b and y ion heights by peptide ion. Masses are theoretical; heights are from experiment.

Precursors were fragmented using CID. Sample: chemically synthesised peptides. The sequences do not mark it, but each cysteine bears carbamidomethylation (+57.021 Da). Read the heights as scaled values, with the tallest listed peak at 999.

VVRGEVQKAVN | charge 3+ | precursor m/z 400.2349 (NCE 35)
[
  533.822;999 <b10^2>
  394.219;452 <y7^2>
  500.780;333 <y9^2>
  541.309;309 <b5>
  550.315;309 <y10^2>
  384.722;285 <b7^2>
  559.320;214 <y5>
  320.692;190 <b6^2>
  329.698;190 <y6^2>
  431.261;143 <y4>
  484.288;143 <b9^2>
  133.061;119 <y1>
  271.158;95 <b5^2>
  640.378;95 <b6>
  199.144;71 <b2>
  232.129;71 <y2>
  355.245;71 <b3>
  280.164;48 <y5^2>
  448.769;48 <b8^2>
  768.436;48 <b7>
]

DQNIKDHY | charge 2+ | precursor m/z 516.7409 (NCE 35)
[
  459.227;999 <y7^2>
  426.204;983 <b7^2>
  789.389;562 <y6>
  562.262;468 <y4>
  244.093;406 <b2>
  675.346;281 <y5>
  851.401;281 <b7>
  358.136;234 <b3>
  395.198;219 <y6^2>
  434.167;203 <y3>
  471.220;203 <b4>
  319.140;172 <y2>
  714.342;172 <b6>
  182.081;125 <y1>
]

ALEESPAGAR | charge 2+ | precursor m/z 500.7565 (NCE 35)
[
  471.267;999 <y5>
  816.385;839 <y8>
  558.299;749 <y6>
  687.342;709 <y7>
  408.696;559 <y8^2>
  530.246;400 <b5>
  443.214;340 <b4>
  185.128;330 <b2>
  303.178;200 <y3>
  314.171;180 <b3>
  465.238;120 <y9^2>
  236.137;110 <y5^2>
  374.215;70 <y4>
  175.119;60 <y1>
  279.653;60 <y6^2>
  698.336;60 <b7>
  826.394;60 <b9>
  246.156;50 <y2>
  627.298;20 <b6>
  755.357;20 <b8>
]

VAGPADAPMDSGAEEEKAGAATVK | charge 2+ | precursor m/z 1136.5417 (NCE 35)
[
  1051.489;999 <y22^2>
  881.420;929 <y18^2>
  1690.795;859 <y17>
  1347.675;809 <y14>
  1022.978;400 <y21^2>
  1761.832;370 <y18>
  925.408;300 <b10>
  845.901;260 <y17^2>
  1260.643;190 <y13>
  1087.008;170 <y23^2>
  874.499;160 <y9>
  1462.702;150 <y15>
  938.933;140 <y19^2>
  582.288;130 <b7>
  617.362;130 <y7>
  745.457;120 <y8>
  1003.542;120 <y10>
  511.251;100 <b6>
  546.325;80 <y6>
  1527.627;70 <b16>
  1063.489;60 <b23^2>
  1203.622;60 <y12>
  1726.759;60 <b18>
  1013.955;50 <b22^2>
  674.341;40 <y14^2>
  927.912;40 <b20^2>
  974.452;40 <y20^2>
  1012.440;40 <b11>
  1269.542;40 <b14>
  1398.584;40 <b15>
  1593.742;40 <y16>
  1655.722;40 <b17>
  1876.859;40 <y19>
  396.224;30 <b5>
  418.266;30 <y4>
  810.381;30 <b9>
  1854.817;30 <b20>
  1925.854;30 <b21>
  489.303;20 <y5>
  731.855;20 <y15^2>
  797.375;20 <y16^2>
  863.883;20 <b18^2>
  963.431;20 <b21^2>
  1069.462;20 <b12>
  347.229;10 <y3>
]

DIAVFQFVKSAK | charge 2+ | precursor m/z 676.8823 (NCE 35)
[
  954.541;999 <y8>
  562.827;829 <y10^2>
  619.369;490 <y11^2>
  300.155;310 <b3>
  527.308;310 <y9^2>
  807.472;270 <y7>
  1053.609;210 <y9>
  477.774;170 <y8^2>
  229.118;160 <b2>
  305.182;150 <y3>
  546.292;150 <b5>
  1124.646;150 <y10>
  920.488;140 <b8>
  399.224;130 <b4>
  821.419;130 <b7>
  1206.652;130 <b11>
  433.277;120 <y4>
  532.345;120 <y5>
  568.311;90 <b10^2>
  603.830;80 <b11^2>
  1135.615;60 <b10>
  404.240;50 <y7^2>
  524.795;30 <b9^2>
  218.150;20 <y2>
  679.414;20 <y6>
  1048.583;10 <b9>
]